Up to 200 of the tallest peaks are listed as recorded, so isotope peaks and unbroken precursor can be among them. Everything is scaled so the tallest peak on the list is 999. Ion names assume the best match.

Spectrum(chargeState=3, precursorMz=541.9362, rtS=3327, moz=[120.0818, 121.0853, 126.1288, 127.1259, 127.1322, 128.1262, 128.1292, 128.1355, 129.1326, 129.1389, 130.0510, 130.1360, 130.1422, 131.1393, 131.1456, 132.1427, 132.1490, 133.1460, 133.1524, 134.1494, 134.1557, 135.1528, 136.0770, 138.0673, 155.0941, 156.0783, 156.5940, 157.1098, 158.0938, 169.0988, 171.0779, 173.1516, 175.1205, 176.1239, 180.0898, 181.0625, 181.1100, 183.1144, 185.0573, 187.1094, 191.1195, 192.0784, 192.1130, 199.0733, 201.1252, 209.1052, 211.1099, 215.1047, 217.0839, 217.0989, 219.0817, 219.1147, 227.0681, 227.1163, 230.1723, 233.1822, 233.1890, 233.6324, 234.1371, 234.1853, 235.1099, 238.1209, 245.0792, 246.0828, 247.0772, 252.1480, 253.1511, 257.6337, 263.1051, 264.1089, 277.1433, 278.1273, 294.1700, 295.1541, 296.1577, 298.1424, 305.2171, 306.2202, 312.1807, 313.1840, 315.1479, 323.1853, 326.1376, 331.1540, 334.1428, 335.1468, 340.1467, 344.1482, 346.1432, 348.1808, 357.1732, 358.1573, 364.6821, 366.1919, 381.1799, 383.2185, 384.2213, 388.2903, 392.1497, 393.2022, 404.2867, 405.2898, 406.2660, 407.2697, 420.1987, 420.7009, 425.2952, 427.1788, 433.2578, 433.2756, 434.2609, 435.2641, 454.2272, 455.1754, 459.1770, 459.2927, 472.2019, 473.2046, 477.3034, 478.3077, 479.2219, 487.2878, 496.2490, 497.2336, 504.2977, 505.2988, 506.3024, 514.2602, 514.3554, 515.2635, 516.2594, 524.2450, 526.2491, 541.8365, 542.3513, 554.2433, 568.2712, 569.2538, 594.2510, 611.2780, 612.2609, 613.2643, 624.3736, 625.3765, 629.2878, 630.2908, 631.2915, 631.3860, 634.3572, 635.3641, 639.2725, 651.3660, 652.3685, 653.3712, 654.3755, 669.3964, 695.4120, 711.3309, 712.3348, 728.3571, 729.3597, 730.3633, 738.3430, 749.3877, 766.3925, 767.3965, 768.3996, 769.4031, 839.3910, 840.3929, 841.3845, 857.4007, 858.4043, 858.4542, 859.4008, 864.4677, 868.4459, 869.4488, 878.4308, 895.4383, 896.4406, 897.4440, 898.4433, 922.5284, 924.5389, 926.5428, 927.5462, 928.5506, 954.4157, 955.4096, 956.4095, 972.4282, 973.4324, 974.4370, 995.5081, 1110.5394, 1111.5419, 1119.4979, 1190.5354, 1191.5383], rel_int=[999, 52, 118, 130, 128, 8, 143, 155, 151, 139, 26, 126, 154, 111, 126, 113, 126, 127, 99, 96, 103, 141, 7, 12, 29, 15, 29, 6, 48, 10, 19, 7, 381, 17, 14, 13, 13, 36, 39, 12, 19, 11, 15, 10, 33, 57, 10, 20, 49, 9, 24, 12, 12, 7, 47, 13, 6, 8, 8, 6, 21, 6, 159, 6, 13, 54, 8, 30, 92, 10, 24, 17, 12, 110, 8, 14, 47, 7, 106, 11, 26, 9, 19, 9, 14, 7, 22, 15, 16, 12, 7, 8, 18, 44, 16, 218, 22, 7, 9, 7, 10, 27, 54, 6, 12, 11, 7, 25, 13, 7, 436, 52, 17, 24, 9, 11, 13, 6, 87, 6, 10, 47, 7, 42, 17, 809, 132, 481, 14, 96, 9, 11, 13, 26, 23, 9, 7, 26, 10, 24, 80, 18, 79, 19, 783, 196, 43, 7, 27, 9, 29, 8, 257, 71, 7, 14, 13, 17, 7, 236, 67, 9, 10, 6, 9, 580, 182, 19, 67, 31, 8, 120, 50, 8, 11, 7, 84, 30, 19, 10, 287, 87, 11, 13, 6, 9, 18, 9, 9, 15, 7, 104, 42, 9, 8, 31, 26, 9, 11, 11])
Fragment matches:
175.1205	y1+ +R
312.1807	y2+ +H
156.5940	y2++
383.2185	y3+ +A
192.1130	y3++
514.2602	y4+ +M
257.6337	y4++
629.2878	y5+ +D
315.1479	y5++
728.3571	y6+ +V
364.6821	y6++
857.4007	y7+ +E
972.4282	y8+ +D
1119.4979	y9+ +F
1190.5354	y10+ +A
434.2609	b1+ +(tmtpro)-E
505.2988	b2+ +A
652.3685	b3+ +F
767.3965	b4+ +D
896.4406	b5+ +E
995.5081	b6+ +V
1110.5394	b7+ +D
157.1098	y1-H2O+
158.0938	y1-NH3+
294.1700	y2-H2O+
295.1541	y2-NH3+
366.1919	y3-NH3+
496.2490	y4-H2O+
497.2336	y4-NH3+
611.2780	y5-H2O+
612.2609	y5-NH3+
711.3309	y6-NH3+
839.3910	y7-H2O+
420.1987	y7-H2O++
954.4157	y8-H2O+
955.4096	y8-NH3+
487.2878	b2-H2O+
634.3572	b3-H2O+
749.3877	b4-H2O+
878.4308	b5-H2O+
406.2660	a1+
477.3034	a2+
624.3736	a3+
868.4459	a5+
181.1100	internal AH-CO
187.1094	internal VD-CO
191.1195	internal AF-CO
209.1052	internal AH
215.1047	internal VD
217.0839	internal DE-CO
219.0817	internal DM-CO
219.1147	internal AF
227.0681	internal DE-H2O
235.1099	internal FD-CO
245.0792	internal DE
247.0772	internal DM
263.1051	internal FD
326.1376	internal DEV-H2O
334.1428	internal AFD
340.1467	internal MAH
344.1482	internal DEV
346.1432	internal VDM
392.1497	internal FDE
455.1754	internal DMAH
459.1770	internal DEVD
120.0818	immonium F
305.2171	intact tag
126.1288	reporter
127.1259	reporter
127.1322	reporter
128.1262	reporter
128.1292	reporter
128.1355	reporter
129.1326	reporter
129.1389	reporter
130.1360	reporter
130.1422	reporter
131.1393	reporter
131.1456	reporter
132.1427	reporter
132.1490	reporter
133.1460	reporter
133.1524	reporter
134.1494	reporter
134.1557	reporter
135.1528	reporter
121.0853	immonium F 13C
176.1239	y1+ 13C
246.0828	internal DE 13C
264.1089	internal FD 13C
296.1577	y2-NH3+ 13C
306.2202	intact tag 13C
313.1840	y2+ 13C
335.1468	internal AFD 13C
384.2213	y3+ 13C
407.2697	a1+ 13C
420.7009	y7-H2O++ 13C
435.2641	b1+ 13C
478.3077	a2+ 13C
506.3024	b2+ 13C
515.2635	y4+ 13C
613.2643	y5-NH3+ 13C
625.3765	a3+ 13C
630.2908	y5+ 13C
631.2915	y5+ 13C2
635.3641	b3-H2O+ 13C
653.3712	b3+ 13C
654.3755	b3+ 13C2
712.3348	y6-NH3+ 13C
729.3597	y6+ 13C
730.3633	y6+ 13C2
768.3996	b4+ 13C
769.4031	b4+ 13C2
840.3929	y7-H2O+ 13C
858.4043	y7+ 13C
859.4008	y7+ 13C2
869.4488	a5+ 13C
897.4440	b5+ 13C
898.4433	b5+ 13C2
956.4095	y8-NH3+ 13C
973.4324	y8+ 13C
974.4370	y8+ 13C2
1111.5419	b7+ 13C
1191.5383	y10+ 13C
Rank 1: (tmtpro)-EAFDEVDMAHR
ID confidence: 99%
Mods: a TMTpro tag on the N-terminus | Explained intensity: 91% | Bonds covered: 10 of 10 | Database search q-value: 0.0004

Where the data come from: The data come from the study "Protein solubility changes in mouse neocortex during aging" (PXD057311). This sample is of Mus musculus origin. Neocortex tissue fractions run on short gels, in-gel trypsin digestion, TMT 18-plex labelling, pooling, basic pH reverse phase fractionation, nano C18 LC-MS/MS (90 min gradient) in data-dependent HCD mode on an Orbitrap. Recorded for this sample: run type: fraction series; material: neocortex; fraction: basic pH fraction 30. Digestion was done with trypsin. MS2 spectra: HCD, acquired on Orbitrap Exploris 480.